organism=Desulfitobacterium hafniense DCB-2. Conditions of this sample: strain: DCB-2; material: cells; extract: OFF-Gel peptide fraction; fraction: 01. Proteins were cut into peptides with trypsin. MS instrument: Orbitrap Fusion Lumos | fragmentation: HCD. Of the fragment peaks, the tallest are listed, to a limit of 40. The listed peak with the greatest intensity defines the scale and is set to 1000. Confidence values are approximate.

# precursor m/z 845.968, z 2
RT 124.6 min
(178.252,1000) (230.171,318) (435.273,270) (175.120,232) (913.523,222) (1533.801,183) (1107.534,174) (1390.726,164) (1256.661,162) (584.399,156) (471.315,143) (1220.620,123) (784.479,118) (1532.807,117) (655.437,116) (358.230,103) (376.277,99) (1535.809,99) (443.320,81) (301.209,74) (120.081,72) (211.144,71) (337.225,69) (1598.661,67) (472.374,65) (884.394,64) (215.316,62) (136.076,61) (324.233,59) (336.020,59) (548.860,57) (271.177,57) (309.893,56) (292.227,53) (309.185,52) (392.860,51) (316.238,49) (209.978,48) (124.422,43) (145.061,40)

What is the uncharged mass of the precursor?
It comes to 1689.921 Da, via (m/z − 1.00728) × 2.

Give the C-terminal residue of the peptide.
Arginine, symbol R.

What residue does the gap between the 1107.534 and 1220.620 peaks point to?
Observed difference: 113.086. Matching residue: leucine or isoleucine (L/I). Residue mass: 113.084.

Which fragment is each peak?
| m/z | ion |
|---|---|
| 175.12 | y1 |
| 435.27 | y3 |
| 1107.53 | y9 |
| 1220.62 | y10 |
| 1390.73 | y12 |
| 301.21 | b1 |
| 358.23 | b2 |
| 471.32 | b3 |
| 584.40 | b4 |
| 655.44 | b5 |
| 784.48 | b6 |
| 913.52 | b7 |
| 1256.66 | b10 |
| 271.18 | y2-NH3 |
| 443.32 | a3 |
| 120.08 | F immonium |
| 230.17 | intact tag |

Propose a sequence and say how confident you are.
{"[TMT6plex]-AGLLAEEVEDFLR": 0.99}

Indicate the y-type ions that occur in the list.
y1, y3, y9, y10 and y12.

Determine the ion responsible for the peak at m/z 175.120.
m/z 175.120, ion y1, the last residue (R), charge 1+.